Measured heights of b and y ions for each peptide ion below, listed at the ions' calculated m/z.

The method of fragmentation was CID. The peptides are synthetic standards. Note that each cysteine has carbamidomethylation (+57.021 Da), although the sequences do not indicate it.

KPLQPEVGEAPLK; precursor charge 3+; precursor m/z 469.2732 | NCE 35
147.1128 1 y(1)
170.1232 1 b(3)++
179.1284 1 y(3)++
226.1550 7 b(2)
234.1525 1 b(4)++
260.1969 2 y(2)
279.1683 1 y(5)++
282.6788 4 b(5)++
307.6790 12 y(6)++
339.2391 12 b(3)
347.2001 56 b(6)++
357.2133 42 y(7)++
357.2496 42 y(3)
396.7343 85 b(7)++
421.7346 1 y(8)++
425.2451 9 b(8)++
428.2867 14 y(4)
467.2976 1 b(4)
489.7664 5 b(9)++
525.2849 7 b(10)++
534.2902 2 y(10)++
557.3293 12 y(5)
564.3504 1 b(5)
590.8323 2 y(11)++
614.3508 100 y(6)
630.3533 4 b(12)++
639.3586 2 y(12)++
693.3930 26 b(6)
713.4192 62 y(7)
792.4614 10 b(7)
842.4618 3 y(8)
849.4828 1 b(8)
939.5146 1 y(9)
978.5255 1 b(9)
1049.5626 1 b(10)

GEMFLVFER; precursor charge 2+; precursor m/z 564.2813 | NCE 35
175.1190 5 y(1)
187.0713 10 b(2)
304.1616 20 y(2)
318.1118 16 b(3)
332.1949 1 y(5)++
405.7291 1 y(6)++
451.2299 100 y(3)
465.1802 27 b(4)
471.2493 60 y(7)++
535.7706 13 y(8)++
550.2984 93 y(4)
578.2643 40 b(5)
663.3824 63 y(5)
677.3327 83 b(6)
810.4509 52 y(6)
824.4011 22 b(7)
941.4913 30 y(7)
953.4437 14 b(8)

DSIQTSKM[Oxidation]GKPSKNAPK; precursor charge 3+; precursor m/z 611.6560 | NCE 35
203.0663 3 b(2)
215.1264 1 y(4)++
244.1656 12 y(2)
279.1739 2 y(5)++
315.2027 6 y(3)
316.1503 5 b(3)
322.6899 1 y(6)++
371.2163 12 y(7)++
429.2456 4 y(4)
435.2638 4 y(8)++
444.2089 7 b(4)
454.2131 5 b(8)++
537.2922 20 y(10)++
546.7713 17 b(10)++
557.3406 26 y(5)
595.2977 62 b(11)++
601.3397 22 y(11)++
632.2886 9 b(6)
638.8137 8 b(12)++
644.8557 28 y(12)++
695.3796 55 y(13)++
702.8612 24 b(13)++
741.4254 100 y(7)
759.4089 41 y(14)++
759.8827 47 b(14)++
760.3835 47 b(7)
795.4012 49 b(15)++
815.9509 13 y(15)++
843.9276 49 b(16)++
859.4669 4 y(16)++
869.5203 4 y(8)
907.4189 3 b(8)
926.5418 1 y(9)
964.4404 6 b(9)
1073.5771 3 y(10)
1092.5354 3 b(10)
1189.5881 1 b(11)
1201.6721 1 y(11)

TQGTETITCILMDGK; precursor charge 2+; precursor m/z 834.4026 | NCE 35
287.1350 4 b(3)
319.1612 14 y(3)
388.1827 10 b(4)
450.2017 33 y(4)
469.2277 3 y(8)++
517.2253 5 b(5)
563.2858 30 y(5)
576.2936 5 y(10)++
618.2729 8 b(6)
640.8149 8 y(11)++
676.3698 14 y(6)
691.3387 11 y(12)++
731.3570 24 b(7)
783.8787 8 y(14)++
836.4005 1 y(7)
937.4482 100 y(8)
992.4354 11 b(9)
1050.5322 36 y(9)
1105.5194 13 b(10)
1151.5798 56 y(10)
1218.6035 13 b(11)
1280.6224 25 y(11)
1349.6439 8 b(12)
1381.6702 11 y(12)
1438.6917 65 y(13)
1464.6709 11 b(13)
1521.6924 3 b(14)

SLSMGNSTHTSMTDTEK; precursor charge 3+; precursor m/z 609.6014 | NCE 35
189.1052 2 y(3)++
201.1234 100 b(2)
276.1554 2 y(2)
288.1554 40 b(3)
297.1425 1 y(5)++
362.6627 3 y(6)++
377.2031 19 y(3)
406.1787 2 y(7)++
419.1959 11 b(4)
456.7026 3 y(8)++
476.2173 5 b(5)
492.2300 4 y(4)
508.7269 5 b(10)++
552.2429 8 b(11)++
575.7559 45 y(10)++
590.2603 13 b(6)
593.2777 18 y(5)
617.7632 4 b(12)++
619.2719 26 y(11)++
668.2870 10 b(13)++
677.2923 21 b(7)
724.3182 16 y(6)
725.8005 8 b(14)++
776.3243 3 b(15)++
778.3400 3 b(8)
811.3502 16 y(7)
912.3979 11 y(8)
915.3989 1 b(9)
1016.4466 1 b(10)
1049.4568 2 y(9)
1103.4786 1 b(11)
1150.5045 1 y(10)
1234.5190 1 b(12)
1351.5795 1 y(12)

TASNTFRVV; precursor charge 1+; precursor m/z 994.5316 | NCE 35
373.2558 3 y(3)
374.1670 3 b(4)
475.2147 5 b(5)
520.3242 13 y(4)
621.3719 8 y(5)
622.2831 5 b(6)
735.4148 9 y(6)
778.3842 100 b(7)
822.4468 8 y(7)
877.4526 42 b(8)
893.4839 7 y(8)

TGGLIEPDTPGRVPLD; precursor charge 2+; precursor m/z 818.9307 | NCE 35
247.1288 1 y(2)
329.1819 5 b(4)
344.1816 15 y(3)
427.7402 1 y(8)++
442.2660 10 b(5)
443.2500 5 y(4)
485.2536 1 y(9)++
533.7800 3 y(10)++
571.3086 20 b(6)
597.8093 1 b(12)++
598.3013 1 y(11)++
599.3511 1 y(5)
647.3435 3 b(13)++
654.8433 3 y(12)++
656.3726 1 y(6)
668.3614 1 b(7)
695.8699 4 b(14)++
711.3854 1 y(13)++
739.8961 2 y(14)++
752.4119 24 b(15)++
753.4254 29 y(7)
783.3883 4 b(8)
854.4730 9 y(8)
884.4360 14 b(9)
969.5000 2 y(9)
981.4888 1 b(10)
1038.5103 1 b(11)
1066.5527 100 y(10)
1194.6113 6 b(12)
1195.5953 35 y(11)
1293.6797 41 b(13)
1308.6794 7 y(12)
1390.7325 1 b(14)
1421.7634 1 y(13)
1478.7849 1 y(14)